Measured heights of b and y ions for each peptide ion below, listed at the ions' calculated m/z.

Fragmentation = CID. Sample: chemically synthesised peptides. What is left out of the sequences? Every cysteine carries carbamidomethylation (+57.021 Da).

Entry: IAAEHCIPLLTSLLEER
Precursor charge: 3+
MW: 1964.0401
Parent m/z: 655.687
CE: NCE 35
              m/z    intensidad [%]        asignación
=====================================================
          546.288               100                y4
          433.204                50                y3
          766.929                47             b14²⁺
          847.452                39                y7
          710.387                38             b13²⁺
          559.805                36             b10²⁺
          585.840                35             y10²⁺
          746.404                28                y6
          795.382                26                b7
          503.263                26              b9²⁺
          610.329                26             b11²⁺
          831.450                19             b15²⁺
          304.162                14                y2
         1005.519                12                b9
          424.230                 9              y7²⁺
          960.536                 9                y8
          446.721                 9              b8²⁺
          895.971                 9             b16²⁺
         1118.603                 7               b10
          480.772                 6              y8²⁺
          892.435                 4                b8
          722.397                 3             y12²⁺
         1170.673                 3               y10
          398.195                 3              b7²⁺
          890.967                 3             y15²⁺
          642.382                 2             y11²⁺
          682.298                 2                b6
          659.372                 1                y5
          373.706                 1              y6²⁺
         1073.620                 1                y9
          385.208                 1                b4
         1219.650                 1               b11
          522.267                 1                b5
         1306.682                 1               b12
          926.485                 1             y16²⁺
         1419.766                 1               b13
          790.927                 1             y13²⁺
          341.652                 1              b6²⁺
          330.190                 1              y5²⁺
          256.166                 1                b3
          217.106                 1              y3²⁺

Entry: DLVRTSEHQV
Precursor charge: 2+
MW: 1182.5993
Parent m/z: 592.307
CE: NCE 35
              m/z    intensidad [%]        asignación
=====================================================
          533.767               100              b9²⁺
          938.469                36                b8
          478.251                19              y8²⁺
          534.793                18              y9²⁺
          801.410                16                b7
          469.738                14              b8²⁺
          229.118                 6                b2
          383.204                 4                y3
          246.145                 3                y2
          484.288                 3                b4
          856.427                 2                y7
          700.326                 2                y6
          672.367                 2                b6
          585.336                 2                b5
          955.496                 1                y8
          512.246                 1                y4
          428.717                 1              y7²⁺
          328.187                 1                b3
          599.278                 1                y5
         1066.528                 1                b9
          401.209                 1              b7²⁺
         1068.580                 1                y9
          300.143                 1              y5²⁺
          293.171                 1              b5²⁺

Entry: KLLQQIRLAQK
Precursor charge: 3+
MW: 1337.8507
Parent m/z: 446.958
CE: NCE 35
              m/z    intensidad [%]        asignación
=====================================================
          605.885               100             y10²⁺
          492.801                 8              y8²⁺
          532.851                 6              b9²⁺
          611.388                 3                b5
          147.113                 2                y1
          428.772                 2              y7²⁺
          242.168                 2              b4²⁺
          242.186                 2                b2
          856.536                 1                y7
          355.270                 1                b3
          615.394                 1                y5
          459.293                 1                y4
         1064.694                 1                b9
          728.478                 1                y6
          497.332                 1              b8²⁺
          364.742                 1              y6²⁺
          346.208                 1                y3
          275.171                 1                y2
          308.200                 1              y5²⁺
          984.595                 1                y8
          724.472                 1                b6
          440.790                 1              b7²⁺
          306.197                 1              b5²⁺
          230.150                 1              y4²⁺
          880.573                 1                b7
          362.739                 1              b6²⁺
          993.657                 1                b8
         1097.679                 1                y9
          138.089                 1              y2²⁺
          178.139                 1              b3²⁺

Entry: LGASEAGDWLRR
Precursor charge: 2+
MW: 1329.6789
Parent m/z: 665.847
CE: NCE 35
              m/z    intensidad [%]        asignación
=====================================================
          630.383               100                y4
          437.238                32              y7²⁺
          701.310                29                b8
         1156.575                21               b11
          580.794                11             y10²⁺
          545.275                 7              y9²⁺
          873.469                 6                y7
          609.305                 5             y11²⁺
          501.759                 4              y8²⁺
          458.225                 4                b5
          529.262                 3                b6
          802.432                 3                y6
          745.410                 3                y5
          401.720                 2              y6²⁺
          329.182                 2                b4
          586.283                 2                b7
          578.791                 2             b11²⁺
          444.304                 2                y3
          331.220                 1                y2
          242.150                 1                b3
         1000.473                 1               b10
          887.389                 1                b9
         1089.544                 1                y9
         1002.512                 1                y8
         1160.581                 1               y10
         1217.602                 1               y11

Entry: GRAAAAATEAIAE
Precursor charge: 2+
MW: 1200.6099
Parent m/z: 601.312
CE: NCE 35
              m/z    intensidad [%]        asignación
=====================================================
          492.267               100             b11²⁺
          527.786                88             b12²⁺
          983.527                63               b11
          435.725                28             b10²⁺
          870.443                26               b10
          219.098                18                y2
          569.315                11                b7
          427.241                11                b5
          799.406                10                b9
         1054.564                 7               b12
          498.278                 6                b6
          633.309                 5                y6
          670.363                 5                b8
          400.206                 4              b9²⁺
          332.182                 4                y3
          403.219                 3                y4
          704.346                 3                y7
          532.261                 3                y5
          356.204                 2                b4
          285.161                 2              b7²⁺
          285.167                 2                b3
          775.383                 2                y8
          572.801                 2             y12²⁺
          846.420                 1                y9
          214.130                 1                b2
          988.495                 1               y11
          917.457                 1               y10
          335.685                 1              b8²⁺

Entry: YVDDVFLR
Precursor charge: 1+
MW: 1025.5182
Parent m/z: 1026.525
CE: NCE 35
              m/z    intensidad [%]        asignación
=====================================================
          534.340               100                y4
          649.367                98                y5
          493.193                 7                b4
          764.394                 6                y6
          435.271                 4                y3
          592.261                 3                b5
          739.330                 2                b6
          852.414                 2                b7
          378.166                 2                b3
          863.462                 2                y7
          288.203                 1                y2

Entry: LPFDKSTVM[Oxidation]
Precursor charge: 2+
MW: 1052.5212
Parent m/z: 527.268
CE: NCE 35
              m/z    intensidad [%]        asignación
=====================================================
          470.726               100              y8²⁺
          843.392                22                y7
          888.483                11                b8
          696.323                 9                y6
          422.199                 6              y7²⁺
          166.053                 5                y1
          211.144                 5                b2
          453.201                 4                y4
          940.444                 4                y8
          581.296                 3                y5
          473.239                 2                b4
          265.122                 2                y2
          358.213                 1                b3
          601.334                 1                b5
          789.414                 1                b7
          444.745                 1              b8²⁺
          688.366                 1                b6
          366.169                 1                y3
          395.211                 1              b7²⁺
          344.687                 1              b6²⁺
          291.152                 1              y5²⁺
          301.171                 1              b5²⁺

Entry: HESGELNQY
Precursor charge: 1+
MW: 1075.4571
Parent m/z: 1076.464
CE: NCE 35
              m/z    intensidad [%]        asignación
=====================================================
          895.390               100                b8
          767.332                60                b7
          653.289                51                b6
          810.363                29                y7
          540.205                22                b5
          939.405                11                y8
          723.331                 8                y6
          537.267                 5                y4
          411.162                 3                b4
          424.183                 2                y3
          354.141                 1                b3

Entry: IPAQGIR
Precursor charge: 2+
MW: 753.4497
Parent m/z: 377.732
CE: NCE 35
              m/z    intensidad [%]        asignación
=====================================================
          321.190               100              y6²⁺
          641.373                17                y6
          544.320                17                y5
          211.144                 4                b2
          473.283                 4                y4
          345.224                 4                y3
          272.664                 1              y5²⁺
          282.181                 1                b3
          410.240                 1                b4
          175.119                 1                y1
          580.345                 1                b6
          467.261                 1                b5
          288.203                 1                y2
          237.145                 1              y4²⁺

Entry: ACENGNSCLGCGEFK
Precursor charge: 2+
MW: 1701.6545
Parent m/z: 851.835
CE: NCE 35
              m/z    intensidad [%]        asignación
=====================================================
          697.297               100                y6
          810.381                37                y7
          480.245                34                y4
         1057.444                29                y9
          736.301                28             y13²⁺
          970.412                25                y8
          640.276                22                y5
          816.316                21             y14²⁺
          294.181                16                y2
         1228.509                13               y11
         1006.372                12                b9
          646.225                12                b6
         1063.393                12               b10
          361.118                 9                b3
         1342.551                 9               y12
         1171.487                 8               y10
          475.161                 8                b4
          733.257                 7                b7
          671.779                 7             y12²⁺
          532.182                 6                b5
          423.224                 6                y3
         1409.488                 5               b13
         1471.594                 5               y13
         1223.424                 5               b11
          586.247                 4             y10²⁺
          893.288                 3                b8
         1280.445                 2               b12
          529.226                 1              y9²⁺
         1556.556                 1               b14

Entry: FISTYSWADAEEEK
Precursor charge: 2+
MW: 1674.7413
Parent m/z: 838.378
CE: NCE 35
              m/z    intensidad [%]        asignación
=====================================================
         1064.453               100                y9
         1227.516                85               y10
         1415.596                64               y12
          977.421                61                y8
          791.342                53                y7
          720.305                29                y6
         1328.564                21               y11
          708.302                19             y12²⁺
          605.278                19                y5
          699.335                14                b6
         1071.478                11                b9
          612.303                10                b5
          764.844                 9             y13²⁺
          534.241                 8                y4
          261.160                 7                b2
          956.451                 6                b8
          614.262                 6             y10²⁺
          405.198                 5                y3
         1271.558                 5               b11
          348.192                 5                b3
          885.414                 5                b7
         1400.600                 4               b12
          664.786                 3             y11²⁺
         1529.643                 3               b13
         1142.515                 3               b10
          449.239                 3                b4
          276.155                 2                y2
         1528.680                 1               y13
          489.214                 1              y8²⁺

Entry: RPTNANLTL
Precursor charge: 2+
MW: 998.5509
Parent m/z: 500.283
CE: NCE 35
              m/z    intensidad [%]        asignación
=====================================================
          434.735               100              b8²⁺
          767.416                37                b7
          233.150                21                y2
          868.464                14                b8
          384.212                11              b7²⁺
          654.332                 6                b6
          469.252                 2                b4
          346.234                 2                y3
          540.289                 2                b5
          254.161                 1                b2
          460.277                 1                y4
          746.404                 1                y7
          531.314                 1                y5
          355.209                 1                b3
          645.357                 1                y6
          235.130                 1              b4²⁺
          270.648                 1              b5²⁺

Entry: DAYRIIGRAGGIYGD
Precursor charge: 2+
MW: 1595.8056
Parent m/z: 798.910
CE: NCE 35
              m/z    intensidad [%]        asignación
=====================================================
          741.397               100             y14²⁺
          732.391                16             b14²⁺
          732.404                16                b6
         1091.584                 7               y11
          865.416                 6                y9
          978.500                 6               y10
          789.425                 4                b7
          703.881                 3             b13²⁺
          506.236                 2                b4
          705.878                 2             y13²⁺
          354.130                 2                y3
          473.267                 2              b8²⁺
          622.349                 1             b12²⁺
          565.807                 1             b11²⁺
          624.346                 1             y12²⁺
          619.320                 1                b5
          808.395                 1                y8
          508.785                 1              b9²⁺
          945.526                 1                b8
          652.294                 1                y7
          537.296                 1             b10²⁺
          546.296                 1             y11²⁺
          350.135                 1                b3
         1073.585                 1               b10
          524.235                 1                y5
          581.257                 1                y6
          467.214                 1                y4
         1016.564                 1                b9
         1130.607                 1               b11
          395.216                 1              b7²⁺
          433.212                 1              y9²⁺
         1247.686                 1               y12
         1243.691                 1               b12

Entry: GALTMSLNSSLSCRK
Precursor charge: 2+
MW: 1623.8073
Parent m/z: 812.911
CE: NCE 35
              m/z    intensidad [%]        asignación
=====================================================
          748.882               100             y13²⁺
         1151.584                96               y10
          692.340                88             y12²⁺
          951.468                88                y8
          837.425                55                y7
          750.393                52                y6
          550.277                48                y4
         1064.552                42                y9
         1282.624                33               y11
          663.361                28                y5
          641.816                26             y11²⁺
          576.296                25             y10²⁺
         1383.672                20               y12
          343.198                17                b4
          739.858                16             b14²⁺
          784.400                13             y14²⁺
          463.245                11                y3
          788.397                11                b8
          674.354                11                b7
         1478.709                10               b14
         1496.756                 9               y13
          561.270                 8                b6
         1075.545                 7               b11
          875.429                 6                b9
          474.238                 6                b5
          962.461                 6               b10
          303.214                 5                y2
         1162.577                 5               b12
          476.237                 3              y8²⁺
          419.216                 3              y7²⁺
         1322.608                 3               b13
          242.150                 3                b3